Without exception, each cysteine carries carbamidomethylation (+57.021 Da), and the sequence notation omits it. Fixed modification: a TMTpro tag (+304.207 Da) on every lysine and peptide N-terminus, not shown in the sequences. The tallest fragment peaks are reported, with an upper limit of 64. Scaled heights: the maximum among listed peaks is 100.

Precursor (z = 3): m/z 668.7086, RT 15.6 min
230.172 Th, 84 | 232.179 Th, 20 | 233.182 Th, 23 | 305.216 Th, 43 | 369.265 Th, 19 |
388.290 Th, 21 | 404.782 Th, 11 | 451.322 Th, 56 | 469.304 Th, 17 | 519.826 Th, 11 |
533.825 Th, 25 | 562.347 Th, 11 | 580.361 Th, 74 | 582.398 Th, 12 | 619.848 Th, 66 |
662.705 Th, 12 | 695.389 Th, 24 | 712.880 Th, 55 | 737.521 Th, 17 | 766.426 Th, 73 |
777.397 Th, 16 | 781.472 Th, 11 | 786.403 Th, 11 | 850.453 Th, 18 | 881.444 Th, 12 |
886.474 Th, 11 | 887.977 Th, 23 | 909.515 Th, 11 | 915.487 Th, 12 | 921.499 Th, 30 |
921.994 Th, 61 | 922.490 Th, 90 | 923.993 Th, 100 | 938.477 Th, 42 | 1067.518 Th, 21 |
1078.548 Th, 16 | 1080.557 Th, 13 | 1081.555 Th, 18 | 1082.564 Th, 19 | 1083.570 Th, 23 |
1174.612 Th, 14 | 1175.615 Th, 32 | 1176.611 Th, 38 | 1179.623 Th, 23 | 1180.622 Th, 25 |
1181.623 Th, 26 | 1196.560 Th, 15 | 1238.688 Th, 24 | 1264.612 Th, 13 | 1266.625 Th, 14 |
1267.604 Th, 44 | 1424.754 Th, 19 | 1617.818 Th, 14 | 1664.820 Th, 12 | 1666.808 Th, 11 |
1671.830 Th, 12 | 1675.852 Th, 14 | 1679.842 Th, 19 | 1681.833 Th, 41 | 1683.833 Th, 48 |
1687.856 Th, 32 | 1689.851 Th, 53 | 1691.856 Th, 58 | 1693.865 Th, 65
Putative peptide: KAEEGDADEK (secure)
Modified residues: only the fixed ones; Error: +2.3 ppm; Share of listed intensity explained: 37%; Protein: 17S U2 SnRNP complex component HTATSF1 (HTATSF1, O43719); Taxon: Homo sapiens; Residues whose order the peaks leave open: none
Fragment matches:
ion	m/z
y_1	451.322
y_2	580.361
y_3	695.389
y_4	766.426
y_5	881.444
y_6	938.477
y_7	1067.518
y_8	1196.560
y_9	1267.604
b_1	737.521
b_1^2	369.265
b_2^2	404.782
b_3^2	469.304
b_4^2	533.825
b_6	1238.688
b_6^2	619.848
b_8	1424.754
b_8^2	712.880
b_9^2	777.397
y_2-H2O	562.347
prec-H2O^3	662.705
whole tag	305.216

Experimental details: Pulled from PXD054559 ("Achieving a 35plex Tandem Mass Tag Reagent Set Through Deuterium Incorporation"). The sample under study is from Homo sapiens. The proteins were cleaved with trypsin. Fragmentation method: HCD.